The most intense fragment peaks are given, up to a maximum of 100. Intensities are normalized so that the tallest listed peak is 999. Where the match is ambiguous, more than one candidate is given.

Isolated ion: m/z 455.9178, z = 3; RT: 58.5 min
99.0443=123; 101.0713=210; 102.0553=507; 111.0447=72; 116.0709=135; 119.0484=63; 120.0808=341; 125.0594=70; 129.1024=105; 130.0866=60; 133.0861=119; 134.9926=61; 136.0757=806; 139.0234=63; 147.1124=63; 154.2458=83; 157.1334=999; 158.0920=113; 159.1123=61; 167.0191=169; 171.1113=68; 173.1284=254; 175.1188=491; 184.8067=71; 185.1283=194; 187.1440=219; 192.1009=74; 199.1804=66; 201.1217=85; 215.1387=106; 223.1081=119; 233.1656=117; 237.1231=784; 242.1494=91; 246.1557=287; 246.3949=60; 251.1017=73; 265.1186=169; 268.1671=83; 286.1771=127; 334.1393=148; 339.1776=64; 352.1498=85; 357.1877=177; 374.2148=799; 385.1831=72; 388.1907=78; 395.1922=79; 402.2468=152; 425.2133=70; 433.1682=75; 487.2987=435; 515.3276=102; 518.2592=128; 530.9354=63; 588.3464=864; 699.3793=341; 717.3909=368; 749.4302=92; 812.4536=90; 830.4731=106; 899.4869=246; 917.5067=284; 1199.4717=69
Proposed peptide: ALTYSLETLQAR (confidence 99%)
PTMs: none | Precursor error: +1.2 ppm | Intensity explained: 76% | Bond coverage: 10 of 11 | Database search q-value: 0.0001 | Order taken from the database: A1-L2
Marked peaks: immonium Q (101.0713) | immonium E (102.0553) | immonium Y (136.0757) | a2 (157.1334) | y1-NH3 (158.0920) | int(SL-CO) (173.1284) | y1 (175.1188) | b2 (185.1283) | int(LT-CO) (187.1440) | int(SL) (201.1217) | int(LT) (215.1387) | int(YS-CO) (223.1081) | int(TY-CO) (237.1231) | int(LQ) (242.1494) | y2 (246.1557) | int(YS) (251.1017) | int(TY) (265.1186) | b3-H2O (268.1671) | b3 (286.1771) | int(TYS-H2O) (334.1393) | int(TYS) (352.1498) | y3-NH3 (357.1877) | y3 (374.2148) | y4 (487.2987) | b5-H2O (518.2592) | y5 (588.3464) | y6-H2O (699.3793) | y6 (717.3909) | y7 (830.4731) | y8-H2O (899.4869) | y8 (917.5067)

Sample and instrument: The digestion used trypsin. Fragmentation by HCD; spectra measured on Q Exactive.